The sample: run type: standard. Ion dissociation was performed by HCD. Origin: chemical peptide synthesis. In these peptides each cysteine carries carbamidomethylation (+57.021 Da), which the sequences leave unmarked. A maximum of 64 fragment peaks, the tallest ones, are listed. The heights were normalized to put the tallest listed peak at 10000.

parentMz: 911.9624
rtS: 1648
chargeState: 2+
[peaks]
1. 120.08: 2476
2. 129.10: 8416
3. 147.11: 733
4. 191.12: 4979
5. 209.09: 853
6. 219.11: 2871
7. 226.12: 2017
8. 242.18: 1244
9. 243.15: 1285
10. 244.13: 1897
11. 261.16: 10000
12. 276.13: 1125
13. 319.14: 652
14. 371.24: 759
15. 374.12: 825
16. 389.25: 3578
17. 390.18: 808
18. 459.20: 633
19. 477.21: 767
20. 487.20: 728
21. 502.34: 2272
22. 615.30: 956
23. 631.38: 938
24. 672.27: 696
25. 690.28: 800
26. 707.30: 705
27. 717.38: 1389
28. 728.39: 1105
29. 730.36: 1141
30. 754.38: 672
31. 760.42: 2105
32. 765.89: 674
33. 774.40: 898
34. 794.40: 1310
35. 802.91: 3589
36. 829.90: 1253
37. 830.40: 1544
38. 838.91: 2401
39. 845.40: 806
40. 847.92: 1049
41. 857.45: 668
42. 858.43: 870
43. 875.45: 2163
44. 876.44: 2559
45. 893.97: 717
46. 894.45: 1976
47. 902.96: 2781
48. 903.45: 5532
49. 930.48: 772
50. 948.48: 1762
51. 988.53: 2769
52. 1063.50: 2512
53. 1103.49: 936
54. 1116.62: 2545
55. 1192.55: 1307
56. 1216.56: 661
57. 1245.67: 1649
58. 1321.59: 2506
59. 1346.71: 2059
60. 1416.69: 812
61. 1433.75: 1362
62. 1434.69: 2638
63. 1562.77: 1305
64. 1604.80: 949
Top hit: AFGNSTEKLDEELKNK - 0.99
Mods: none
Formula: C78H127N21O29
Precursor mass error: -0.3 ppm
Matched intensity: 87%
Bond coverage: 15 of 15
Order not fixed by the main ion series: none
Fragment ions: immonium F at 120.08 | y1-18 at 129.10 | y1 at 147.11 | a2 at 191.12 | b2 at 219.11 | int(KL) at 242.18 | y2-18 at 243.15 | y2-17 at 244.13 | y2 at 261.16 | b3 at 276.13 | int(FGN) at 319.14 | y3-18 at 371.24 | int(DEE) at 374.12 | y3 at 389.25 | b4 at 390.18 | b5-18 at 459.20 | b5 at 477.21 | int(LDEE) at 487.20 | y4 at 502.34 | y5 at 631.38 | b7-17 at 690.28 | b7 at 707.30 | y12^2 at 717.38 | y6 at 760.42 | y13-17^2 at 765.89 | y13^2 at 774.40 | y14-17^2 at 794.40 | y14^2 at 802.91 | b15-18^2 at 829.90 | b15-17^2 at 830.40 | b15^2 at 838.91 | y7-18 at 857.45 | y7 at 875.45 | y15^2 at 876.44 | prec-18^2 at 902.96 | prec-17^2 at 903.45 | b9-18 at 930.48 | b9 at 948.48 | y8 at 988.53 | b10 at 1063.50 | y9 at 1116.62 | b11 at 1192.55 | y10 at 1245.67 | b12 at 1321.59 | y11 at 1346.71 | y12 at 1433.75 | b13 at 1434.69 | b14 at 1562.77 | y14 at 1604.80